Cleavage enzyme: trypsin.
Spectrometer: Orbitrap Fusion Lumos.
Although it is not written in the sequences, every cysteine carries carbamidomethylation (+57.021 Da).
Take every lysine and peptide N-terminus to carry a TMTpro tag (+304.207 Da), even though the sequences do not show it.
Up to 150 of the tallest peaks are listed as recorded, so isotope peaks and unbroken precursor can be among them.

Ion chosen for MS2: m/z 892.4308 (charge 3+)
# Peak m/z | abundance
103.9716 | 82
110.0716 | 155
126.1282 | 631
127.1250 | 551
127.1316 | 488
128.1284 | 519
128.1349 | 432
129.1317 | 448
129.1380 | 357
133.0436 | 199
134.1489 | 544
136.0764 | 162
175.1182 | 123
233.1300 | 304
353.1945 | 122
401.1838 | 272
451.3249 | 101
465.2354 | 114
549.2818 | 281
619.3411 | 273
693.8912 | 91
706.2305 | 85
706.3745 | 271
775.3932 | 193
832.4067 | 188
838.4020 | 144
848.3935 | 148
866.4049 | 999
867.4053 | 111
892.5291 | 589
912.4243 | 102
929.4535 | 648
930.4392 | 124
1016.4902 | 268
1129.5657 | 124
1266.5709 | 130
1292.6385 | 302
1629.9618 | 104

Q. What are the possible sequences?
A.
1. QADSCPYGTVYLSPPADTSWR - firm

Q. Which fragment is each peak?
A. 126.1282 (reporter ion); 127.1250 (reporter ion); 127.1316 (reporter ion); 128.1284 (reporter ion); 128.1349 (reporter ion); 129.1317 (reporter ion); 129.1380 (reporter ion); 133.0436 (imm(C(cam))); 134.1489 (reporter ion); 136.0764 (imm(Y)); 175.1182 (y1); 465.2354 (y8++); 549.2818 (y4); 619.3411 (b3); 706.3745 (b4); 775.3932 (y14++); 832.4067 (y7); 848.3935 (b5-H2O); 866.4049 (b5); 867.4053 (b5 isotope); 912.4243 (y8-NH3); 929.4535 (y8); 1016.4902 (y9); 1129.5657 (y10); 1266.5709 (b9-H2O); 1292.6385 (y11)

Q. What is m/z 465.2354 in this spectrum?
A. m/z 465.2354: y8++, the last 8 residues (PPADTSWR), charge 2+.

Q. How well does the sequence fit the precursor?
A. The theoretical value, m/z 892.4292, yields a relative error of +1.8 ppm.